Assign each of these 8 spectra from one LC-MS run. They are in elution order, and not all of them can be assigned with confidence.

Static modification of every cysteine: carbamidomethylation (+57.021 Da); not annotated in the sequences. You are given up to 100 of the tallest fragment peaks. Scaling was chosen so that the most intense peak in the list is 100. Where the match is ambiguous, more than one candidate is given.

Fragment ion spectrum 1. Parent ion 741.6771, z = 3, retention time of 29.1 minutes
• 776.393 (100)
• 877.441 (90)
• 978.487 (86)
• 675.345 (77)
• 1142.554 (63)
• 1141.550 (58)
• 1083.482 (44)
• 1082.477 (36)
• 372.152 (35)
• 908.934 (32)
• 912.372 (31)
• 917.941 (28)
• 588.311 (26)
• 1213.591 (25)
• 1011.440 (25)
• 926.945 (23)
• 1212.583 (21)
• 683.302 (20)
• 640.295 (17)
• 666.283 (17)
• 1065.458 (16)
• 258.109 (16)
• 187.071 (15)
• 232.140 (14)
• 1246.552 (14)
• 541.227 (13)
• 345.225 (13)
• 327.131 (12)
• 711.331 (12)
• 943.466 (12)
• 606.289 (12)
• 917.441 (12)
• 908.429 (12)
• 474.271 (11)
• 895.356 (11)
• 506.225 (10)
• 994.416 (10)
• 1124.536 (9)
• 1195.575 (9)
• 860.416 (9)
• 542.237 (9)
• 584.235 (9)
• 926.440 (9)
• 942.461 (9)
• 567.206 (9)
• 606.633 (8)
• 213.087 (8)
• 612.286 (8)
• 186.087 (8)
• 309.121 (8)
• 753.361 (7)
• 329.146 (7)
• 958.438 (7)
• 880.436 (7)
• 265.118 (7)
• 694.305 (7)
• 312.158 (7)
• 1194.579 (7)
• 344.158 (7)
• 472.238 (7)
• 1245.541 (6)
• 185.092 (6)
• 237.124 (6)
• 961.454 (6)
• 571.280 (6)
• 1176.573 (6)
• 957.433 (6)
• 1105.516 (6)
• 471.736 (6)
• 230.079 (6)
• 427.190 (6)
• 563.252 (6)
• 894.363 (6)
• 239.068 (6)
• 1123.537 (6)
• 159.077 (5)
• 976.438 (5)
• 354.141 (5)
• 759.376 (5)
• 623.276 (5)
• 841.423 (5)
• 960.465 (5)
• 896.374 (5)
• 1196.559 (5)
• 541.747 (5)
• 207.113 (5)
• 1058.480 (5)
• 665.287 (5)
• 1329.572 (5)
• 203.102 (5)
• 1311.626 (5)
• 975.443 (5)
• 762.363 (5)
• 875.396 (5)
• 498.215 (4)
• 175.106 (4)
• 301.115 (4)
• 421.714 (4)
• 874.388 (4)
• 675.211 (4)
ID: ADANPDVN[Deamidated]NVAYTTTSNQ[Deamidated]LGR
P(correct): 65%
Lower-ranked matches: ADANPDVNN[Deamidated]VAYTTTSNQ[Deamidated]LGR, 25%; ADANPDVN[Deamidated]NVAYTTTSN[Deamidated]QLGR, 5%
The fragments leave the site open.
Species: Ferrimicrobium acidiphilum
Neutral mass: 2222.009 Da
Peak identities (best match):
ion	m/z
a2	159.077
TT-CO internal	175.106
PD-CO internal	185.092
AN internal	186.087
b2	187.071
TT internal	203.102
PD internal	213.087
N[Deamidated]N internal	230.079
y2	232.140
YT-CO internal	237.124
b3	258.109
YT internal	265.118
DAN internal	301.115
PDV internal	312.158
NPD internal	327.131
VN[Deamidated]N internal	329.146
a4	344.158
y3	345.225
b4-H2O	354.141
b4	372.152
y4	474.271
PDVN[Deamidated]N internal	541.227
b6-NH3	567.206
y10++	571.280
b6	584.235
y5	588.311
PDVN[Deamidated]NV internal	640.295
b7-H2O	665.287
y6	675.345
b7	683.302
y7	776.393
y8-NH3	860.416
y8	877.441
b9-H2O	894.363
b9	912.372
y17-H2O++	917.441
y17++	926.440
y9-NH3	961.454
y9	978.487
b10-NH3	994.416
b10	1011.440
b11-NH3	1065.458
b11	1082.477
b11 M+1	1083.482
y10-H2O	1123.537
y10	1141.550
y10 M+1	1142.554
y11-H2O	1194.579
y11-H2O M+1	1195.575
y11	1212.583
y11 M+1	1213.591
b12	1245.541
b13-NH3	1329.572

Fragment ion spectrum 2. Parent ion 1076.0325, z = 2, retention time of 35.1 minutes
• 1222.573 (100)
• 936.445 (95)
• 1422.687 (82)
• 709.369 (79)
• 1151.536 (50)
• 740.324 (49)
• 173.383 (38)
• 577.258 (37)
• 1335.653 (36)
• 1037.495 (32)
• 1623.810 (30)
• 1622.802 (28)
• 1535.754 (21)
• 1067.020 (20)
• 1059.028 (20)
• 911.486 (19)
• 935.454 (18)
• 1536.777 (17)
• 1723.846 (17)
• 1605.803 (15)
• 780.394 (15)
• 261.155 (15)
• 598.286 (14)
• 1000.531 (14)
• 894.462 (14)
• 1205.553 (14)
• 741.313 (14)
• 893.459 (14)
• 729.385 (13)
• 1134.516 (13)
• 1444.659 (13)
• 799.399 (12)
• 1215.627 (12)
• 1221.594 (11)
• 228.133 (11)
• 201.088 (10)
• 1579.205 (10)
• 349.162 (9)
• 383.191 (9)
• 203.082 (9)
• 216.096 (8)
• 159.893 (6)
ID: AELNTSLSLANTPVYSNN[Deamidated]NK
P(correct): 75%
Lower-ranked matches: AELNTSLSLANTPVYSN[Deamidated]NNK, 20%
The fragments leave the site open.
Species: Ferrimicrobium acidiphilum
Neutral mass: 2150.050 Da
Peak identities (best match):
ion	m/z
b2	201.088
NT internal	216.096
LN internal	228.133
y2	261.155
y5	577.258
b6-H2O	598.286
b7	729.385
y6	740.324
b9-H2O	911.486
y8	936.445
b10	1000.531
y9	1037.495
p-H2O++	1067.020
y10-NH3	1134.516
y10	1151.536
y11-NH3	1205.553
b12	1215.627
y11	1222.573
y12	1335.653
y13	1422.687
y14	1535.754
y15	1622.802
y15 M+1	1623.810
y16	1723.846

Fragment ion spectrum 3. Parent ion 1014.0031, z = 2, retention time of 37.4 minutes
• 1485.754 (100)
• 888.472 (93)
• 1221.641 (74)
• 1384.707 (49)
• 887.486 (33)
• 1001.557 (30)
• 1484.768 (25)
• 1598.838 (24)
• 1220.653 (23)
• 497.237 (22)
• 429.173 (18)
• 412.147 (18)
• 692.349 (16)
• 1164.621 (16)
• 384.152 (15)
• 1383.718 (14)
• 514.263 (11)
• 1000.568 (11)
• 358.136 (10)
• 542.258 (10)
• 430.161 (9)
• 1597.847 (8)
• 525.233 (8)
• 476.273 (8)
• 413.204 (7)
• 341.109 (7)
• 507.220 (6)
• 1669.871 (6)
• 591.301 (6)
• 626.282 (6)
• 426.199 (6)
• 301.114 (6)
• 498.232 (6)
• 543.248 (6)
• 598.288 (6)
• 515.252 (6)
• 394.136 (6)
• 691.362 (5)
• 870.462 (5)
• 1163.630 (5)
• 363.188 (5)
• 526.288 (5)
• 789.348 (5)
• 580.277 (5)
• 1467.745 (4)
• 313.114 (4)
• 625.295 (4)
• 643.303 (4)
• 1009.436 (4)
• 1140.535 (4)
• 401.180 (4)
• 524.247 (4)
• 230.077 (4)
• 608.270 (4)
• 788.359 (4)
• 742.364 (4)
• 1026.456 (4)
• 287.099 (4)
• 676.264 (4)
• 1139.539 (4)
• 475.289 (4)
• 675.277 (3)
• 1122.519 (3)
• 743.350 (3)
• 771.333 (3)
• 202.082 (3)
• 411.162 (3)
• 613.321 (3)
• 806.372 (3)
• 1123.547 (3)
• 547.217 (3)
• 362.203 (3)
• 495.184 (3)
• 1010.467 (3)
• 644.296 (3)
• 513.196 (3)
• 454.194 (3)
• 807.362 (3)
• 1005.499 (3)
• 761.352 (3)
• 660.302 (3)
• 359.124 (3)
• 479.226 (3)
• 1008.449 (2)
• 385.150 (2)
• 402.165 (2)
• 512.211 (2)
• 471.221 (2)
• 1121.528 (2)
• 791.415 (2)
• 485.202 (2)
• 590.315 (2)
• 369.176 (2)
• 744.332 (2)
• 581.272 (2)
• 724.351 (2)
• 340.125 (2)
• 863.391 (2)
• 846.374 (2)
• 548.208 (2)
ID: AGN[Deamidated]NAITYGYLPVTDLSQ[Deamidated]K
P(correct): 75%
Lower-ranked matches: AGNN[Deamidated]AITYGYLPVTDLSQ[Deamidated]K, 20%
The fragments leave the site open.
Species: Ferrimicrobium acidiphilum
Neutral mass: 2025.992 Da
Peak identities (best match):
ion	m/z
N[Deamidated]N-CO internal	202.082
N[Deamidated]N internal	230.077
GN[Deamidated]N internal	287.099
N[Deamidated]NA internal	301.114
b4-H2O	340.125
b4-NH3	341.109
b4	358.136
y3	363.188
a5	401.180
b5-H2O	411.162
b5-NH3	412.147
PVTD internal	413.204
b5	429.173
y4	476.273
TYGY internal	485.202
a6	514.263
b6-H2O	524.247
b6-NH3	525.233
PVTDL internal	526.288
b6	542.258
y5	591.301
PVTDLS internal	613.321
b7-H2O	625.295
b7-NH3	626.282
b7	643.303
y6	692.349
b8-H2O	788.359
b8-NH3	789.348
y7	791.415
b8	806.372
b9-NH3	846.374
b9	863.391
y8-H2O	870.462
y8	888.472
y9	1001.557
p-NH3++	1005.499
b10-H2O	1008.449
b10-NH3	1009.436
b10	1026.456
b11-H2O	1121.528
b11-NH3	1122.519
b11	1139.539
b11 M+1	1140.535
y10	1164.621
y11	1221.641
y12	1384.707
y13-H2O	1467.745
y13	1485.754
y14	1598.838
y15	1669.871

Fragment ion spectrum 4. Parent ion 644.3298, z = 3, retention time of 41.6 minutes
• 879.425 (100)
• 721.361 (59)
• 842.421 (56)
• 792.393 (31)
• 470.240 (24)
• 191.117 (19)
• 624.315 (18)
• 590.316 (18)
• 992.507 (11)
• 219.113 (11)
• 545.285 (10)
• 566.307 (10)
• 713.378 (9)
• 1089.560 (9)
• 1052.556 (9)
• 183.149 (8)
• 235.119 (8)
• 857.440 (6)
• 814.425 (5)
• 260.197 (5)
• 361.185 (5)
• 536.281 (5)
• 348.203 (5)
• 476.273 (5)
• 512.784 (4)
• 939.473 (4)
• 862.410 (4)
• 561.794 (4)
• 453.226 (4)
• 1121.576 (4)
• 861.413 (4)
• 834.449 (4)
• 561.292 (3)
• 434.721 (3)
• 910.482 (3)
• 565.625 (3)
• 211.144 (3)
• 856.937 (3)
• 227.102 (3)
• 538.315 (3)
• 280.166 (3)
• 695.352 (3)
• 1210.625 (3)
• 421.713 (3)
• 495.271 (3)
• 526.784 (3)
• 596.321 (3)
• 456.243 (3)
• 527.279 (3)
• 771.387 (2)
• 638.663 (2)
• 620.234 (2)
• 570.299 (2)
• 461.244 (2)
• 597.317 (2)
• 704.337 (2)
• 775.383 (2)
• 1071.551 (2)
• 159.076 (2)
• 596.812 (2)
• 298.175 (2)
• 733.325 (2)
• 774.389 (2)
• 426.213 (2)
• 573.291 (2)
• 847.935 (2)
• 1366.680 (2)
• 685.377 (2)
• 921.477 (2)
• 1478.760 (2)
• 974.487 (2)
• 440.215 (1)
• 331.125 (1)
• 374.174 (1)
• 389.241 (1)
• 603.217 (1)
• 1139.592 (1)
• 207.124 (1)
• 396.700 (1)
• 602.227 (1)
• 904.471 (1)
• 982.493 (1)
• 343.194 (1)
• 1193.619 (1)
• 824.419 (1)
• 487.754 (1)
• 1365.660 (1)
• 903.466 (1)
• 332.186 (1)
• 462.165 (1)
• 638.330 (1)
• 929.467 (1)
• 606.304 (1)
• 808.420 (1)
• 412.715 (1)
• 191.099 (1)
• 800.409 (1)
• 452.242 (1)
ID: AFPHIFQ[Deamidated]PLSAMNSQ[Deamidated]IK
P(correct): 99%
Mods: deamidation on Q7 and deamidation on Q15
Explained intensity: 89%
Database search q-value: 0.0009
Species: Ferrimicrobium acidiphilum
Neutral mass: 1929.968 Da
Peak identities:
ion	m/z
SA internal	159.076
PL-CO internal	183.149
a2	191.117
PH-CO internal	207.124
PL internal	211.144
b2	219.113
Q[Deamidated]P internal	227.102
PH internal	235.119
y2	260.197
PLS-H2O internal	280.166
PLS internal	298.175
NSQ[Deamidated] internal	331.125
PHI internal	348.203
y6++	361.185
FQ[Deamidated]P internal	374.174
y3	389.241
y7++	396.700
b7++	421.713
y8++	440.215
b4	453.226
MNSQ[Deamidated] internal	462.165
b8++	470.240
y4	476.273
y9-H2O++	487.754
FPHI internal	495.271
b9++	526.784
y10-H2O++	536.281
a5	538.315
y10++	545.285
b10-H2O++	561.292
b10-H2O++ M+1	561.794
b5	566.307
b10++	570.299
y5-NH3	573.291
y5	590.316
b11-H2O++	596.812
b11-H2O++ M+1	597.317
PHIFQ[Deamidated] internal	624.315
p-H2O+++	638.330
p-H2O+++ M+1	638.663
y6-NH3	704.337
b6	713.378
y6	721.361
y7-H2O	774.389
y7	792.393
y14++	808.420
a7	814.425
b7-H2O	824.419
b7	842.421
y15-H2O++	847.935
y15++	856.937
y15++ M+1	857.440
y8-H2O	861.413
y8	879.425
b8	939.473
y9	992.507
b9	1052.556
y10-H2O	1071.551
y10	1089.560
b10-H2O	1121.576
b10	1139.592
b11	1210.625
y12	1365.660
y13	1478.760

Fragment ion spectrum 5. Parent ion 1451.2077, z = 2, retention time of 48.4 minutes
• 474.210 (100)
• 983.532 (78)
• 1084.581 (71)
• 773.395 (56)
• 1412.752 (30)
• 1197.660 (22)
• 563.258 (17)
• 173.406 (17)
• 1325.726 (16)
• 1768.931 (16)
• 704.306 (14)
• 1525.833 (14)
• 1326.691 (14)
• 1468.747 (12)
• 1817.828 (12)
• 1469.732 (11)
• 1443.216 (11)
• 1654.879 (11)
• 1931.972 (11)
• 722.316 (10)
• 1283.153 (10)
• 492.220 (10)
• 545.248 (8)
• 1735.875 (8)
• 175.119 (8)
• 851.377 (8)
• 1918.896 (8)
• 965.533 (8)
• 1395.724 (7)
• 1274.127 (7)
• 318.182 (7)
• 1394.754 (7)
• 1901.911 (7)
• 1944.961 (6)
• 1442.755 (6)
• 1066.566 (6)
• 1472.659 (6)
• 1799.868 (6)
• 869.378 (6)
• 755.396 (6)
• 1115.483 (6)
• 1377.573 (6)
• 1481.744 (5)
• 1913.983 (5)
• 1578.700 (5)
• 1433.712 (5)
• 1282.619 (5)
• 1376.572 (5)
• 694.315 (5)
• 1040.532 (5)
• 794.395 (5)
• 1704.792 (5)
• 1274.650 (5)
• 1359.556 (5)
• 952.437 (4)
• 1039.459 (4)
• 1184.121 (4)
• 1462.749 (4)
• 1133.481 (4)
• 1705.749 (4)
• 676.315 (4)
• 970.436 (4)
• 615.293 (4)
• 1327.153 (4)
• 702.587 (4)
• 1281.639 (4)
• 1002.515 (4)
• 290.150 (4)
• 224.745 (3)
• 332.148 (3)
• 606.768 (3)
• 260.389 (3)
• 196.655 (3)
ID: SYSPTWFTYNELSQITPLPIAW[Oxidation]DR
P(correct): 90%
Mods: oxidation on W22
Explained intensity: 75%
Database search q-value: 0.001
Species: Ferrimicrobium acidiphilum
Neutral mass: 2900.401 Da
Peak identities:
ion	m/z
y1	175.119
y2	290.150
y3-H2O	474.210
y3	492.220
y4-H2O	545.248
y4	563.258
a6	694.315
b6-H2O	704.306
b6	722.316
y6-H2O	755.396
y6	773.395
b7-H2O	851.377
b7	869.378
b8-H2O	952.437
y8-H2O	965.533
b8	970.436
y8	983.532
y9-H2O	1066.566
y9	1084.581
b9-H2O	1115.483
b9	1133.481
y10	1197.660
y21-NH3++	1274.127
y21++	1282.619
y11	1325.726
b11-NH3	1359.556
b11	1376.572
b11 M+1	1377.573
y12-H2O	1394.754
y12-NH3	1395.724
y12	1412.752
b12-NH3	1472.659
y13	1525.833
y14	1654.879
y15	1768.931
b15	1817.828
y16-H2O	1913.983
b16	1918.896
y16	1931.972

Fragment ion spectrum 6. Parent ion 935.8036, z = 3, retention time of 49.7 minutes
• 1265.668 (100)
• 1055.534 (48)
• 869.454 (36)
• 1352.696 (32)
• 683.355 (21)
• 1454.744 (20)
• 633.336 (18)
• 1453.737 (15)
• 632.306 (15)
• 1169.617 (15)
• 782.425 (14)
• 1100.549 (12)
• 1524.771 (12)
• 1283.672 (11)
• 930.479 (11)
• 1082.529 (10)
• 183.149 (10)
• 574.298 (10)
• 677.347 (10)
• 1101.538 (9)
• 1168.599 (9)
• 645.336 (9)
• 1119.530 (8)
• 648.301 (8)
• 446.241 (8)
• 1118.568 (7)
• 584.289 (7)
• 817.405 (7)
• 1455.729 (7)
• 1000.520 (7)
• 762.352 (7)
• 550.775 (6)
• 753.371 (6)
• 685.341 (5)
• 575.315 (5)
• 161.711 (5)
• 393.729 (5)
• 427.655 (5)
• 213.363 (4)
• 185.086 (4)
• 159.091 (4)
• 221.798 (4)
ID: FLNAQAGDLSTYATSPIWSVVD[Dehydrated]GPWK
P(correct): 85%
Mods: dehydration on D22
Explained intensity: 72%
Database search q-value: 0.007
Species: Ferrimicrobium acidiphilum
Neutral mass: 2804.389 Da
Peak identities:
ion	m/z
Imm-W	159.091
b4	446.241
b5	574.298
y5	584.289
y11++	633.336
b6	645.336
y6	683.355
b7-NH3	685.341
y7	782.425
y8	869.454
b9	930.479
y9	1055.534
b11-H2O	1100.549
b11-NH3	1101.538
b11	1118.568
y10	1168.599
y11	1265.668
y12	1352.696
y13	1453.737
y13 M+1	1454.744
y14	1524.771

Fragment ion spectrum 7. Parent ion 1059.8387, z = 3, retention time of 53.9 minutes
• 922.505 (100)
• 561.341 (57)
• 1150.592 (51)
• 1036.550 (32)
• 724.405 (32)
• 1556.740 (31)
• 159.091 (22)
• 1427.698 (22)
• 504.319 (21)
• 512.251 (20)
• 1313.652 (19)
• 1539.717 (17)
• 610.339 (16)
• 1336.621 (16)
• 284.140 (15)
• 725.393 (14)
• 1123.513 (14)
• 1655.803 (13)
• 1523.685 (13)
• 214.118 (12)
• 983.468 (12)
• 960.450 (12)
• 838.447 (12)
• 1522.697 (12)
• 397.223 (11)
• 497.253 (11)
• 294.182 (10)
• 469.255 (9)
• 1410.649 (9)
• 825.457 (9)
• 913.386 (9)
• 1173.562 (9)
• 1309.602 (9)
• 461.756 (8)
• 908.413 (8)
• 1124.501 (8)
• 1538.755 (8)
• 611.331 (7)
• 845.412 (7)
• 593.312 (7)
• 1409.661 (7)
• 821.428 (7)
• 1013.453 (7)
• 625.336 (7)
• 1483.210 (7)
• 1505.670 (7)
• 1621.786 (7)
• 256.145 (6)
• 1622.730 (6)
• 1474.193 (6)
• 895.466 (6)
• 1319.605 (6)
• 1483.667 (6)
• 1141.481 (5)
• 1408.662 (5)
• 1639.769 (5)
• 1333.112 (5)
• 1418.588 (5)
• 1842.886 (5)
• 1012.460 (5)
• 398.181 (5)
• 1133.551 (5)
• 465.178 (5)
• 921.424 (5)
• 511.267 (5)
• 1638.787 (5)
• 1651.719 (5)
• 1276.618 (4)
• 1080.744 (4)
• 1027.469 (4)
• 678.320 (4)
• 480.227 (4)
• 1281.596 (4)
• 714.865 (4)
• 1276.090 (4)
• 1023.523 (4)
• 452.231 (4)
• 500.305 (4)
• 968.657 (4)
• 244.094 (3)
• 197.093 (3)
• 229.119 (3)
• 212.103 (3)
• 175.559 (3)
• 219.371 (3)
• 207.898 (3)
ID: not identified
Neutral mass: 3176.494 Da

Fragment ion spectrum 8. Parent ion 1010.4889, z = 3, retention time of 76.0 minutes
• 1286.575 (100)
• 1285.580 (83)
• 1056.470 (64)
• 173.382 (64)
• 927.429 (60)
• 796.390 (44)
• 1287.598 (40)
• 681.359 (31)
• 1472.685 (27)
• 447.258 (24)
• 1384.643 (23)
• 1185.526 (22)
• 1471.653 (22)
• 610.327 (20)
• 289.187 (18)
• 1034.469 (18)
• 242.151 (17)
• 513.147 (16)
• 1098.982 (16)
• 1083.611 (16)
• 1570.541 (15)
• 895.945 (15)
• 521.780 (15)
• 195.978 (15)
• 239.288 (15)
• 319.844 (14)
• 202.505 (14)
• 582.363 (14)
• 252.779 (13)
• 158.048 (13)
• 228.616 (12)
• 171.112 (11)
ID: GLALNLNLQYAN[Deamidated]GNTSVTQEMDAYASAAK
P(correct): 45%
Lower-ranked matches: GLALNLNLQYANGNTSVTQ[Deamidated]EMDAYASAAK, 10%; GLALNLNLQ[Deamidated]YANGNTSVTQEMDAYASAAK, 10%; GLALNLNLQYANGN[Deamidated]TSVTQEMDAYASAAK, 10%
The fragments leave the site open.
Neutral mass: 3028.445 Da
Peak identities (best match):
ion	m/z
b2	171.112
b3	242.151
y3	289.187
y5	447.258
b6	582.363
y6	610.327
y7	681.359
y8	796.390
y9	927.429
y10	1056.470
y12	1285.580
y12 M+1	1286.575
y13	1384.643

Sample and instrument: Organism(s): Ferrimicrobium acidiphilum DSM 19497. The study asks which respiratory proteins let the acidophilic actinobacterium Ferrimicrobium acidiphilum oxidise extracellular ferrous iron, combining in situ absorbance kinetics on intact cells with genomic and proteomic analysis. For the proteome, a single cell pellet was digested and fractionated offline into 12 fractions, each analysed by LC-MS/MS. The sample: strain: DSM 19497; material: cells. Digestion protease: trypsin. Spectra were acquired by HCD fragmentation; the instrument was Orbitrap Fusion.